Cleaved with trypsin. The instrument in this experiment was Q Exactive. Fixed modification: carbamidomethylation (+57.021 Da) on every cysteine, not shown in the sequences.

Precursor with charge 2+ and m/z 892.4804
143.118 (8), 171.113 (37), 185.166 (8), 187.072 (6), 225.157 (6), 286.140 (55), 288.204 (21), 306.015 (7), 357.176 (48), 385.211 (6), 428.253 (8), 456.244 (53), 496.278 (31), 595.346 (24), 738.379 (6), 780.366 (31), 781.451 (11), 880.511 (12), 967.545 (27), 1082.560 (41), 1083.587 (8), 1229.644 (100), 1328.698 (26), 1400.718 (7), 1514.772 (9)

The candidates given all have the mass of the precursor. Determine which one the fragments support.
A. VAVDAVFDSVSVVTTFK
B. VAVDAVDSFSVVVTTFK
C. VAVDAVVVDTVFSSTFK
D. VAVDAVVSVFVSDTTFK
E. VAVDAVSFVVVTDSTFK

Candidate A: VAVDAVFDSVSVVTTFK. Number of matched b and y ions: 12 for A, 9 for B, 6 for C, 7 for D and 6 for E.

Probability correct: 99%
Annotated peaks: y4 (496.278), y5 (595.346), y7 (781.451), y8 (880.511), y9 (967.545), y10 (1082.560), y11 (1229.644), y12 (1328.698), y14 (1514.772), b2 (171.113), b4 (385.211), b5 (456.244), a2 (143.118), a5 (428.253), internal DA (187.072), internal AVD (286.140), internal AVDA (357.176)